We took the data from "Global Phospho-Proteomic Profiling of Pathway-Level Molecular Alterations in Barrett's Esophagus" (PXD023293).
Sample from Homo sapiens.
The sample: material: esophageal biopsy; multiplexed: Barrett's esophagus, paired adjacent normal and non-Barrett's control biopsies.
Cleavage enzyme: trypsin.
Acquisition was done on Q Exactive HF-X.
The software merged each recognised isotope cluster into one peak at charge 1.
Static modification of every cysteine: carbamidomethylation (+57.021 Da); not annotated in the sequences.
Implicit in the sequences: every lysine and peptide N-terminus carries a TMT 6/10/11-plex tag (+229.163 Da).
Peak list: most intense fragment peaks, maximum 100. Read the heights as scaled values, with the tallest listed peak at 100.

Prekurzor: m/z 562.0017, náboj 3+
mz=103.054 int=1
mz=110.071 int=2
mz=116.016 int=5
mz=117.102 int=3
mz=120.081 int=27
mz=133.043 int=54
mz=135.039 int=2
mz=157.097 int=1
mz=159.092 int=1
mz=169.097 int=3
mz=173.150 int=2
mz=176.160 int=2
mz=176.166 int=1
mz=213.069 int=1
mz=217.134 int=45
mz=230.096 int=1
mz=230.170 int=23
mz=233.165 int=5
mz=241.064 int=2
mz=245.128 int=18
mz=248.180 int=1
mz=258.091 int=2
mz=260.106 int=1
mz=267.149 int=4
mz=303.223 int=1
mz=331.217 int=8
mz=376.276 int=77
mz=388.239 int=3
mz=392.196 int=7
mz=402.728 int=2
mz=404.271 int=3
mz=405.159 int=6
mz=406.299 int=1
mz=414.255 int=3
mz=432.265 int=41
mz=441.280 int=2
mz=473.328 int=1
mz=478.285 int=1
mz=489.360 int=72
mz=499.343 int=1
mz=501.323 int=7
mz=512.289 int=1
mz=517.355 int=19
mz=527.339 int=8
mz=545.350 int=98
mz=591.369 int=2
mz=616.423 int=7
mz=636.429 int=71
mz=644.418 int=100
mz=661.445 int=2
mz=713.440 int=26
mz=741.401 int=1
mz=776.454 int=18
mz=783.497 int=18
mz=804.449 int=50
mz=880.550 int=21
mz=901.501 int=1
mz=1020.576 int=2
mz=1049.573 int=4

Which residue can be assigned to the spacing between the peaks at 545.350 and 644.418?
With a residue mass of 99.068, valine (V) matches the gap of 99.068.

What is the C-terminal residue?
K (lysine).

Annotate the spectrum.
* 376.276 = y1
* 489.360 = y2
* 636.429 = y3
* 783.497 = y4
* 880.550 = y5
* 331.217 = b1
* 432.265 = b2
* 545.350 = b3
* 644.418 = b4
* 804.449 = b5
* 901.501 = b6
* 414.255 = b2-H2O
* 527.339 = b3-H2O
* 303.223 = a1
* 404.271 = a2
* 517.355 = a3
* 616.423 = a4
* 776.454 = a5
* 217.134 = internal PF-CO
* 230.096 = internal CP-CO
* 245.128 = internal PF
* 258.091 = internal CP
* 260.106 = internal VC
* 392.196 = internal PFF
* 405.159 = internal CPF
* 120.081 = Imm-F
* 133.043 = Imm-C(cam)
* 230.170 = whole tag

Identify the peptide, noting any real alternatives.
  TTIVCPFFIK (0.99)